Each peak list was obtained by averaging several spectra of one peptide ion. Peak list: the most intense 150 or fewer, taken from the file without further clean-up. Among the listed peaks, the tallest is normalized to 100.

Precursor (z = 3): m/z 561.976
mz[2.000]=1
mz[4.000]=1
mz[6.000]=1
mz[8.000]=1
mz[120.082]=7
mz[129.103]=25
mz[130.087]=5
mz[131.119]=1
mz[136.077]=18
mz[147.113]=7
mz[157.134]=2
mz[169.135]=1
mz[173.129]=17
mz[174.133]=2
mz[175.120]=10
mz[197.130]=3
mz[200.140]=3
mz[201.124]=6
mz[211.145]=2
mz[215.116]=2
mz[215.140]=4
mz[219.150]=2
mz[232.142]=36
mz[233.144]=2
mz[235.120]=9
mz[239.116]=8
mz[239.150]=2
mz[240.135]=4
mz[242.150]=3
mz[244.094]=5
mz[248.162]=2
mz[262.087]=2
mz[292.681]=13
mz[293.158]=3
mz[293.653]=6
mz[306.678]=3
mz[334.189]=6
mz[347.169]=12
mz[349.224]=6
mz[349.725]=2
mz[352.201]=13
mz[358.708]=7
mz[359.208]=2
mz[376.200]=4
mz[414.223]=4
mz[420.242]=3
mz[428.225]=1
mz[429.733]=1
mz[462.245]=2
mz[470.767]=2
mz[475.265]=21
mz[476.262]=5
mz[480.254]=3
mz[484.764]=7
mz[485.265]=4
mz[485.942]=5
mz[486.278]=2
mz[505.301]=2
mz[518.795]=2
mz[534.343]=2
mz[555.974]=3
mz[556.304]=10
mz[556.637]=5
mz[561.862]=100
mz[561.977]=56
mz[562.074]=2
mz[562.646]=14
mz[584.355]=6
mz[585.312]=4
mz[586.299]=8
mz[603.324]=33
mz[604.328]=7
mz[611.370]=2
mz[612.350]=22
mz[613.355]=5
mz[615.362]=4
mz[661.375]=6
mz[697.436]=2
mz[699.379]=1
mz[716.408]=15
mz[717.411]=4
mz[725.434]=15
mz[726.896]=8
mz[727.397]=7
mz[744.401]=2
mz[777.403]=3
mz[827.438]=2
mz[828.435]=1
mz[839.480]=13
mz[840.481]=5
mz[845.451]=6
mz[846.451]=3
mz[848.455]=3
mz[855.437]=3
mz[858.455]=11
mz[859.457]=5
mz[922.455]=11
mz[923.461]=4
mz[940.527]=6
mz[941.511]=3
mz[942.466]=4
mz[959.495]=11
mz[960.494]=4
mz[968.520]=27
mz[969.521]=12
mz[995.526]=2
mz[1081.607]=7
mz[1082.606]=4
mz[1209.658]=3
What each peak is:
175.120: y1
232.142: y2
347.169: y3
475.265: y4
603.324: y5
716.408: y6
358.708: y6(2+)
845.451: y7
959.495: y8
480.254: y8(2+)
485.942: y12(3+)
612.350: b5
306.678: b5(2+)
725.434: b6
839.480: b7
420.242: b7(2+)
968.520: b8
484.764: b8(2+)
1081.607: b9
1209.658: b10
726.896: b12(2+)
215.116: y2-NH3
585.312: y5-H2O
586.299: y5-NH3
293.158: y5-H2O(2+)
293.653: y5-NH3(2+)
699.379: y6-NH3
827.438: y7-H2O
414.223: y7-H2O(2+)
942.466: y8-NH3
777.403: y13-NH3(2+)
201.124: a2
584.355: a5
697.436: a6
940.527: a8
555.974: p-H2O(3+)
556.304: p-NH3(3+)
561.977: p(3+)
242.150: internal LQ
244.094: internal NE
233.144: y2 13C
359.208: y6(2+) 13C
476.262: y4 13C
485.265: b8(2+) 13C
486.278: y12(3+) 13C
556.637: p-NH3(3+) 13C
604.328: y5 13C
613.355: b5 13C
717.411: y6 13C
727.397: b12(2+) 13C
828.435: y7-H2O 13C
840.481: b7 13C
846.451: y7 13C
960.494: y8 13C
969.521: b8 13C
1082.606: b9 13C
Best match: IDRNILNELQKDGR
Certainty: almost certain
Alternatives: none
PTMs: none | Monoisotopic mass: 1682.9064 Da | Share of listed intensity explained: 57% | Backbone bonds with an ion: 10 of 13 | Source protein: Leucine-responsive regulatory protein (lrp, P0ACJ0) | Residues the ladder does not order: I1-D2, R3-I5

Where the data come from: The sample was obtained from Escherichia coli. The experiment used HCD for fragmentation.